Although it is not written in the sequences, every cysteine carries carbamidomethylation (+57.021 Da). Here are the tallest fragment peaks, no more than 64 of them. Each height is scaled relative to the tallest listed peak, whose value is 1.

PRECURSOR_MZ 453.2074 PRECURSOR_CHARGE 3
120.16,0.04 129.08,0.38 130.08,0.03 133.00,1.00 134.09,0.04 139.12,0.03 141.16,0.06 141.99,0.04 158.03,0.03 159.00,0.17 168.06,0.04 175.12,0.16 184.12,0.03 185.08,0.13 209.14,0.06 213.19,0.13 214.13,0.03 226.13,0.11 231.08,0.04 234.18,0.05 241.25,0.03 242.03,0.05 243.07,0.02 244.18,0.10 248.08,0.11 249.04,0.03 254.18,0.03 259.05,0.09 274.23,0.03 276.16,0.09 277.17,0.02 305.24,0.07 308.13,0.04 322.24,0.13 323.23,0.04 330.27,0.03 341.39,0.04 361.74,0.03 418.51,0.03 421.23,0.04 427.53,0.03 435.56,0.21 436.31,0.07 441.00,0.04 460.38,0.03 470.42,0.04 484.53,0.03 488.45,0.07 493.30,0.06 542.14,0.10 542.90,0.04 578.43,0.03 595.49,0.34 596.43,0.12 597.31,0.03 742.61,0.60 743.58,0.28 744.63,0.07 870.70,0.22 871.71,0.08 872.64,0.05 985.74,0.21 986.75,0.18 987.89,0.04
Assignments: 175.12 = y1, 322.24 = y2, 435.56 = y3, 595.49 = y4, 742.61 = y5, 870.70 = y6, 985.74 = y7, 542.14 = y8²⁺, 276.16 = b2, 488.45 = b4, 470.42 = b4-H2O, 248.08 = a2, 120.16 = immonium F, 596.43 = y4+i, 743.58 = y5+i, 871.71 = y6+i
ID: DCPDKFCLFR (confidence 99%)
Modifications: only the fixed ones; Chemical formula: C59H88N16O17S2; Error: +3.6 ppm; Cleavages seen: 8 of 9; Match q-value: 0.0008; Residues whose order the peaks leave open: D1-C2

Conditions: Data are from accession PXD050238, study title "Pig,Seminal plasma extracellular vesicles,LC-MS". In terms of species, the sample is from Sus scrofa domesticus. Extracellular vesicles isolated from seminal plasma by differential ultracentrifugation and 0.22 µm filtration; lysed in 8 M urea, reduced, alkylated, trypsin-digested by FASP; C18 nano-LC with 12-step separation on Orbitrap Fusion, data-dependent MS/MS. Experimental condition: strain: Yorkshire; material: seminal plasma extracellular vesicles; extract: ultracentrifugation-isolated vesicles, urea lysis, FASP trypsin digest. For digestion, trypsin was used. Fragmentation was carried out by HCD, with Orbitrap Fusion as the instrument. The fragment scans are low resolution (about ±0.5 m/z).